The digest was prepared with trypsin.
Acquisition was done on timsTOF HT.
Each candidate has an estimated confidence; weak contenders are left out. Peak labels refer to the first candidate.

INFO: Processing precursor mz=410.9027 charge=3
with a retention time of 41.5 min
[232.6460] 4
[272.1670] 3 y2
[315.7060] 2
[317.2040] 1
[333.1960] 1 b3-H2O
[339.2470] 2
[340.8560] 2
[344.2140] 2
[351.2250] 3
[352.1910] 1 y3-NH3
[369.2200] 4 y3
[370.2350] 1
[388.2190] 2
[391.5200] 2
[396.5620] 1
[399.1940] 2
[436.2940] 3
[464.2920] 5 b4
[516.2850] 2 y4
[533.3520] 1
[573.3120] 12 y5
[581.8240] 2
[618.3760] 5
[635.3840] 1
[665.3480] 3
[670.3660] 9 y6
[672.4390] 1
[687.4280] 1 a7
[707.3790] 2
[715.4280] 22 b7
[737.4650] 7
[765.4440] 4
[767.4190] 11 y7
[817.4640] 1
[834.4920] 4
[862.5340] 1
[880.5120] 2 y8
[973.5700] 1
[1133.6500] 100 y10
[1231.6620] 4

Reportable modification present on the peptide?
Modifications to report: none.

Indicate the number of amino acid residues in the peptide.
Its length is 11 residues.

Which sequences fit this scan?
1) PPRIPPGFPPR, probability 0.99

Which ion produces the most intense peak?
m/z 1133.6500 is due to y10, that is, the last 10 residues (PRIPPGFPPR), charge 1+.

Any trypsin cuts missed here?
Yes, 1: after R3.

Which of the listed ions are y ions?
y2, y3, y4, y5, y6, y7, y8 and y10.

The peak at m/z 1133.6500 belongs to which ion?
The peak at m/z 1133.6500 belongs to y10, i.e. the last 10 residues (PRIPPGFPPR), charge 1+.